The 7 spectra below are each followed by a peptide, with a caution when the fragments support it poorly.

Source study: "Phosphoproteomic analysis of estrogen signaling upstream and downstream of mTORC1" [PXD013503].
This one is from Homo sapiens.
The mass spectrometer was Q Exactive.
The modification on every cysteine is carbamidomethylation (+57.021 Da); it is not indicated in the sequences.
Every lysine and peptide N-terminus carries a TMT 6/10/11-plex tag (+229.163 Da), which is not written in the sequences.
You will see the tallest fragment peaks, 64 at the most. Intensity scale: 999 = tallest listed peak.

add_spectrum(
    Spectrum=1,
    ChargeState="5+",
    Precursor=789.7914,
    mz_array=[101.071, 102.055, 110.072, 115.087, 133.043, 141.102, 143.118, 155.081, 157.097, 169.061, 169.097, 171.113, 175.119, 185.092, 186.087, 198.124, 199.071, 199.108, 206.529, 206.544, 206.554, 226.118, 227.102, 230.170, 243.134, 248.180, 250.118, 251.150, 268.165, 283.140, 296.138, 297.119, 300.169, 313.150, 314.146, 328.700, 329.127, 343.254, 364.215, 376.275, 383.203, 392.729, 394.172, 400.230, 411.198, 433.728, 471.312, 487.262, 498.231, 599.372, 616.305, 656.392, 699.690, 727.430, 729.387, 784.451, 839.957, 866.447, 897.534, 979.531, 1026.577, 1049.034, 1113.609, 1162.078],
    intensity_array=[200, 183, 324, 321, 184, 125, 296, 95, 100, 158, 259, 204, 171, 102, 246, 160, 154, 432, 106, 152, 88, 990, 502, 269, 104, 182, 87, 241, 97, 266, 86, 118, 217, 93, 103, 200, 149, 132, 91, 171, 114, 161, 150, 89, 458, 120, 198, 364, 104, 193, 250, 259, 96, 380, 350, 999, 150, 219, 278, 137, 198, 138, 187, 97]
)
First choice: LQQGAGLESPQGQPEPGAAS[Phospho]PQRQQDLHLESPQR as its M+1 isotope (prob. 98%)
What each peak is:
mz,ion
175.119,y1+
400.230,y3+
487.262,y4+
616.305,y5+
729.387,y6+
866.447,y7+
433.728,y7++
979.531,y8+
343.254,b1+
471.312,b2+
599.372,b3+
656.392,b4+
727.430,b5+
784.451,b6+
897.534,b7+
1026.577,b8+
1113.609,b9+
383.203,y3-NH3+
1049.034,y19-H3PO4++
1162.078,y21-H3PO4++
186.087,internal GAG
226.118,internal PGA
283.140,internal PQG
313.150,internal SPQ
314.146,internal QQG
411.198,internal PQGQ
101.071,imm. Q
102.055,imm. E
110.072,imm. H
230.170,cleaved tag

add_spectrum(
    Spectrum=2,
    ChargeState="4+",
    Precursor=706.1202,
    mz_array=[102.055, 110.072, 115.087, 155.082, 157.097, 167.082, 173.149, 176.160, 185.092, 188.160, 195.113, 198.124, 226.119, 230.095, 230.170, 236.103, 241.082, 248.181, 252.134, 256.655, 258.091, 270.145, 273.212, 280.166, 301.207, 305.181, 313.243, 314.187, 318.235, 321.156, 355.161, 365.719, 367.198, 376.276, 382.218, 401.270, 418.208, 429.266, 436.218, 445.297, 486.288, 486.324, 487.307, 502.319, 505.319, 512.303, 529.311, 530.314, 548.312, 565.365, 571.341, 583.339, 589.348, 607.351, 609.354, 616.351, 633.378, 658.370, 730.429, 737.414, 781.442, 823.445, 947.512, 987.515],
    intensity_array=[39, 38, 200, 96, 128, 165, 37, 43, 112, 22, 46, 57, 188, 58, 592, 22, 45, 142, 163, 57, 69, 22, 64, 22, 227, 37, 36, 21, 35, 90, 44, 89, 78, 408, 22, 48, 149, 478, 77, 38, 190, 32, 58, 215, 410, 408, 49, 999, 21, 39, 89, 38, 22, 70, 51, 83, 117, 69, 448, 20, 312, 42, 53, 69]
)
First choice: unassigned

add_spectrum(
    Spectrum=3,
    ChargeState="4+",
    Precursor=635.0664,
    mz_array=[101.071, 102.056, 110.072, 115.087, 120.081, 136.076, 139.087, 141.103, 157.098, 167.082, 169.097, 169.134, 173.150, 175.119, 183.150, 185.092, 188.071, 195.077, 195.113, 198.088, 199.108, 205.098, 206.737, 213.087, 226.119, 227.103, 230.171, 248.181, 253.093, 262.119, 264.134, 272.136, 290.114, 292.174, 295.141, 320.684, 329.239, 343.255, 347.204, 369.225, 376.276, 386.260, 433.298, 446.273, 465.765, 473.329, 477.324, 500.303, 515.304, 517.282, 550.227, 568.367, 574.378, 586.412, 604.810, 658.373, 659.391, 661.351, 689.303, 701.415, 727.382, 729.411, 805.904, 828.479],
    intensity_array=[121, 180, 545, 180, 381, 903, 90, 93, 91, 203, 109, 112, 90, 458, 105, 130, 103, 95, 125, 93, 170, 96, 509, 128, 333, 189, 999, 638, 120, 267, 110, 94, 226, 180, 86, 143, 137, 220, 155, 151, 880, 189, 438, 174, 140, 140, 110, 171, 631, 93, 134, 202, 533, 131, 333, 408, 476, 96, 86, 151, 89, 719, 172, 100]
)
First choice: not identified

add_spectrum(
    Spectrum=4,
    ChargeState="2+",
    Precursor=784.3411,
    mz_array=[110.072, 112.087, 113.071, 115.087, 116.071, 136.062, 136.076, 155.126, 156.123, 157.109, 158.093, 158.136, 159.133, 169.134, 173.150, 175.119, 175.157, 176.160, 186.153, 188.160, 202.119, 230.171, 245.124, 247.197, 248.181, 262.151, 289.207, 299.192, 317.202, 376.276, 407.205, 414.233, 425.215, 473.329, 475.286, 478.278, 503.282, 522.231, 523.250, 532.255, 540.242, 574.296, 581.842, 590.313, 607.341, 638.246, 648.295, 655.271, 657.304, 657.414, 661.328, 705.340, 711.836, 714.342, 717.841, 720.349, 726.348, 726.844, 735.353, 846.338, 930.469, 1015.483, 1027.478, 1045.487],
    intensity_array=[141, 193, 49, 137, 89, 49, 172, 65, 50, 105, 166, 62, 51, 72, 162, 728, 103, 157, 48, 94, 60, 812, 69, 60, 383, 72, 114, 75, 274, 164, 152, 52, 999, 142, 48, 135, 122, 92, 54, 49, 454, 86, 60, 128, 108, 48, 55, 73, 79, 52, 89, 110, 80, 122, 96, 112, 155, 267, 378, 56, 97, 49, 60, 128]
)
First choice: SWSS[Phospho]RDDYSR (prob. 85%); else SWS[Phospho]SRDDYSR (prob. 10%)
Too few site-determining ions to place the modification firmly.
What each peak is under the best match:
mz,ion
175.119,y1+
262.151,y2+
425.215,y3+
540.242,y4+
655.271,y5+
317.202,b1+
503.282,b2+
590.313,b3+
157.109,y1-H2O+
158.093,y1-NH3+
245.124,y2-NH3+
407.205,y3-H2O+
522.231,y4-H2O+
638.246,y5-NH3+
930.469,b6-H3PO4+
1045.487,b7-H3PO4+
523.250,b7-H3PO4++
648.295,b9-H3PO4++
289.207,a1+
475.286,a2+
735.353,precursor-H3PO4++
112.087,imm. R-NH3
136.076,imm. Y
230.171,cleaved tag

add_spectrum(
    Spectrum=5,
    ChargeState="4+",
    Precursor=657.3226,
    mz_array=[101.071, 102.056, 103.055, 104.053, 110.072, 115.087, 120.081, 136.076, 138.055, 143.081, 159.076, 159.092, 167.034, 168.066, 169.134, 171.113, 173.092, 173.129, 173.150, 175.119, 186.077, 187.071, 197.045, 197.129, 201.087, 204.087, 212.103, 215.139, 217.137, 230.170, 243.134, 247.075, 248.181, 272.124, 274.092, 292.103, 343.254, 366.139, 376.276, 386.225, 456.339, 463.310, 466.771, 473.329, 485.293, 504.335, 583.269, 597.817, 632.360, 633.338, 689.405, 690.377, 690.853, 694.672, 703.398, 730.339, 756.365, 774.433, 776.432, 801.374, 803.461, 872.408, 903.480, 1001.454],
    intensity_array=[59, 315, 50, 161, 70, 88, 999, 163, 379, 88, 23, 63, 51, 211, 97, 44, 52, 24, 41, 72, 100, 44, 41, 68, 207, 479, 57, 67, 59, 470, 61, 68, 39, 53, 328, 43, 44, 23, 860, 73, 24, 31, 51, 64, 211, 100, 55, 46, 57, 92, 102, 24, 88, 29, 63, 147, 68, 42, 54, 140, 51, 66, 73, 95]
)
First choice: no peptide assigned

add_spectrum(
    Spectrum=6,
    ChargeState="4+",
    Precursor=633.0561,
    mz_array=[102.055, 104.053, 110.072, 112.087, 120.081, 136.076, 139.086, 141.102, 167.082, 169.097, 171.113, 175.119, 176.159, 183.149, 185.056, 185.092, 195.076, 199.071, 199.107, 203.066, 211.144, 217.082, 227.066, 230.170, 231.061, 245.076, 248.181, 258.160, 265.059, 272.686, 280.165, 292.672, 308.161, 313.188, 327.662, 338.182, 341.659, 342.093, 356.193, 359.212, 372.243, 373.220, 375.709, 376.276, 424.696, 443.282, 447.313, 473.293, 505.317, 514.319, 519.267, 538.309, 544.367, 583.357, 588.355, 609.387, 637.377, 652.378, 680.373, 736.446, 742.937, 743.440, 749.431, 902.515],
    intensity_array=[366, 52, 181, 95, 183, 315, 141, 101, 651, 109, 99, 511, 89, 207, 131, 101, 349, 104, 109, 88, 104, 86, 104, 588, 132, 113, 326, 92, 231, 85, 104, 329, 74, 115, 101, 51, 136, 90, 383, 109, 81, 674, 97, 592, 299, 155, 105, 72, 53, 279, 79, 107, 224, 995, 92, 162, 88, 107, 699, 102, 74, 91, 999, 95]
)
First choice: none found

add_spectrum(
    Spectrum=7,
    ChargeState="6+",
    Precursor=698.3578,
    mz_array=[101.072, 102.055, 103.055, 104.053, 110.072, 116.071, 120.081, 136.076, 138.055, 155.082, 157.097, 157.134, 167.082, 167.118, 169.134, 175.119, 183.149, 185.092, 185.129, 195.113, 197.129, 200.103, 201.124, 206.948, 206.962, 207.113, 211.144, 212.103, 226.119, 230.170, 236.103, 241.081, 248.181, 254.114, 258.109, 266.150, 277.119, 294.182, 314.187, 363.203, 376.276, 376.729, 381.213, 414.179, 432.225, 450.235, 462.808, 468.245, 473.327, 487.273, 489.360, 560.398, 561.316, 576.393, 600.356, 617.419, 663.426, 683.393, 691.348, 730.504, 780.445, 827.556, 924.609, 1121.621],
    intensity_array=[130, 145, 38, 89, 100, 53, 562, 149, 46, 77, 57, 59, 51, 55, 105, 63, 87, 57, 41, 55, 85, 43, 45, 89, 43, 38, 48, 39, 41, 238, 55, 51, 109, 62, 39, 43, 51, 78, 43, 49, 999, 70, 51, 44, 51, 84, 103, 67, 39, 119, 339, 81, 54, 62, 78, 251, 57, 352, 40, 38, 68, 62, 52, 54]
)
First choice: none found